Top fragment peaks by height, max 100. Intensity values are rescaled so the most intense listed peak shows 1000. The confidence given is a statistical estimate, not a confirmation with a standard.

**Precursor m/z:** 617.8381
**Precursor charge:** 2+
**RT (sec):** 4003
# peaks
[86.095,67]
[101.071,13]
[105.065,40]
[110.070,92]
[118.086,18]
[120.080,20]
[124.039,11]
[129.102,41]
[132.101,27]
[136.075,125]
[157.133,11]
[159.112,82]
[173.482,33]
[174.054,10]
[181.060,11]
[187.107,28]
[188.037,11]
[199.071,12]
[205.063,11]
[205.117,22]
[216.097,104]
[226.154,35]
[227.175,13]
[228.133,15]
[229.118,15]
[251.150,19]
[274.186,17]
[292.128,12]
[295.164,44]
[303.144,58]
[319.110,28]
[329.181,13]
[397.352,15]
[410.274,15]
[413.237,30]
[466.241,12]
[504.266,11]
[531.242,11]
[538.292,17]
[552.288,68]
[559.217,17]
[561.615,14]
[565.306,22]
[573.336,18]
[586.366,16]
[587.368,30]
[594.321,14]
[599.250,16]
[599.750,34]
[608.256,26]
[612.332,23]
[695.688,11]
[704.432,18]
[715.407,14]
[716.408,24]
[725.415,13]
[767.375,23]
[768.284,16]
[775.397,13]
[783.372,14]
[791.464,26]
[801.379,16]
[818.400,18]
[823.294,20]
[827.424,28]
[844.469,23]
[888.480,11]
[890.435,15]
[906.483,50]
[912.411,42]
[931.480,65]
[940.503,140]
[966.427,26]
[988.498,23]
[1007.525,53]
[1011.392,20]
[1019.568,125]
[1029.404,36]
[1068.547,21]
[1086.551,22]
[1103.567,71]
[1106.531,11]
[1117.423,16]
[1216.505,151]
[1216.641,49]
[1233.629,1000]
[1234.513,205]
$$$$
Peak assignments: 132.101 -> y1, 295.164 -> y2, 704.432 -> y6, 791.464 -> y7, 906.483 -> y8, 1019.568 -> y9, 216.097 -> b2, 329.181 -> b3, 531.242 -> b5, 827.424 -> b8, 940.503 -> b9, 1103.567 -> b10, 552.288 -> b10^2, 888.480 -> y8-18, 565.306 -> y10-18^2, 199.071 -> b2-17, 1086.551 -> b10-17, 410.274 -> internal-PKAL, 573.336 -> internal-PKALY, 86.095 -> immonium L/I, 101.071 -> immonium Q, 136.075 -> immonium Y
Proposed sequence: SQLDSPKALYL - firm
Formula: C56H91N13O18; Theoretical neutral mass: 1233.6605 Da; Mass error: +0.9 ppm; Bonds covered: 7 of 10; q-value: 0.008; Source protein: Contactin-associated protein 1 (CNTNAP1, P78357); Measured neutral mass: 1233.662 Da; Stretches of unproven order: S1-Q2, P6-A8

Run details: Taxon: Homo sapiens. Sample conditions: run type: fraction series; strain: SK-N-MC expressing HLA-A*02:01; material: cells; health: Ewing sarcoma; treatment: untreated; extract: HLA class I peptides (bb7.2 immunoprecipitation); fraction: 3. The peptides were analyzed without enzymatic digestion. Source instrument: Orbitrap Fusion.